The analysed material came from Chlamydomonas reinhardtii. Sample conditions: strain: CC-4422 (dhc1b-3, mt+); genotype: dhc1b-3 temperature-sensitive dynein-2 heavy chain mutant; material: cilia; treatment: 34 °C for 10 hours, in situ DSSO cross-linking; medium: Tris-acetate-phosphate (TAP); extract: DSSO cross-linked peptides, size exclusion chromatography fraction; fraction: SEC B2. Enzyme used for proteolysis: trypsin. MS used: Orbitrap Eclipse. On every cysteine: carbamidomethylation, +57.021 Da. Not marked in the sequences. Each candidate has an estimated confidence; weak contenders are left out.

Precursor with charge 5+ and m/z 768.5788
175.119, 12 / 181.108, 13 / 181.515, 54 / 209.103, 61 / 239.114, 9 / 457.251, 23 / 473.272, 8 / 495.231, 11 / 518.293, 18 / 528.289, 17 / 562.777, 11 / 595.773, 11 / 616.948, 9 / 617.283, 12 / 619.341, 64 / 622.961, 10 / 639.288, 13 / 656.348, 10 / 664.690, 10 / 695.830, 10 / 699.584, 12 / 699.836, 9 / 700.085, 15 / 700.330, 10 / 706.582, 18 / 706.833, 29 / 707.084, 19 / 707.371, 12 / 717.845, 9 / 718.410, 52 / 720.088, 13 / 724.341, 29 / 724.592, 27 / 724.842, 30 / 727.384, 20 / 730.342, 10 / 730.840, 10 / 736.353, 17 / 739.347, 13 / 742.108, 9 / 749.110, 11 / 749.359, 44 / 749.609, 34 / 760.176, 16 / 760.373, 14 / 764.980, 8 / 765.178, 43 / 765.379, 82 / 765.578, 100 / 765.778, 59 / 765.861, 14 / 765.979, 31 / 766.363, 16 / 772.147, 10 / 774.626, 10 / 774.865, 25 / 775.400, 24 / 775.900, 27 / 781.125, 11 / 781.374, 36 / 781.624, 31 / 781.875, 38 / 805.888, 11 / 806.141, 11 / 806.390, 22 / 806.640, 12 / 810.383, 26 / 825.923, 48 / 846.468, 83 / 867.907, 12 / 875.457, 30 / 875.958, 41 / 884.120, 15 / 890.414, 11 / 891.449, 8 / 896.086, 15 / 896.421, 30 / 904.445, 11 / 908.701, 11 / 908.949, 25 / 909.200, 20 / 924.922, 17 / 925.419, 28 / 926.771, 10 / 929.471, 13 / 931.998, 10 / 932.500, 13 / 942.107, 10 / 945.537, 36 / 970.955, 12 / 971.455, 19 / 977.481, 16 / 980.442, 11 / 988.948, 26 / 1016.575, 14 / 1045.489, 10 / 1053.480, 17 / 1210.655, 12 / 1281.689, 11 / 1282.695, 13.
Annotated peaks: 175.119 y1, 181.108 a2, 209.103 b2, 239.114 b5-H2O 2+, 473.272 y8 2+, 495.231 b5, 518.293 y4, 595.773 b11 2+, 616.948 b18 3+, 617.283 b18 3+ M+1, 619.341 y5, 639.288 b12 2+, 695.830 b13 2+, 718.410 y6, 730.840 b14-NH3 2+, 739.347 b14 2+, 764.980 precursor-H2O 5+, 765.178 precursor-NH3 5+, 765.379 precursor-NH3 5+ M+1, 765.578 precursor-NH3 5+ M+2, 765.778 precursor-NH3 5+ M+3, 765.861 b15-H2O 2+, 766.363 b15-H2O 2+ M+1, 774.865 b15 2+, 775.400 y14 2+, 775.900 y14 2+ M+1, 810.383 b16 2+, 825.923 y15 2+, 846.468 y7, 875.457 y16 2+, 875.958 y16 2+ M+1, 896.086 b26 3+, 896.421 b26 3+ M+1, 924.922 b18 2+, 925.419 b18 2+ M+1, 929.471 y26 3+, 931.998 y17 2+, 932.500 y17 2+ M+1, 945.537 y8, 980.442 b19-NH3 2+, 988.948 b19 2+, 1016.575 y9, 1045.489 b20 2+, 1053.480 b10, 1210.655 y11, 1281.689 y12, 1282.695 y12 M+1
What it could be:
1) HATNAMEGQLHSLSAANDQLVTHMAGHAVQVTTLER, 98%
Modified residues: none | Mass error: -1.6 ppm | Cleavages seen: 24 of 35 | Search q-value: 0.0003 | Protein match: Uncharacterized protein (CHLRE_06g275950v5, A0A2K3DNN1) | Residues: 710-745 | Taxon: Chlamydomonas reinhardtii | Precursor neutral mass: 3837.858 Da | Order not fixed by the main ion series: H1-A2, T3-A5, M6-L10, N17-D18, H23-M24, T33-E35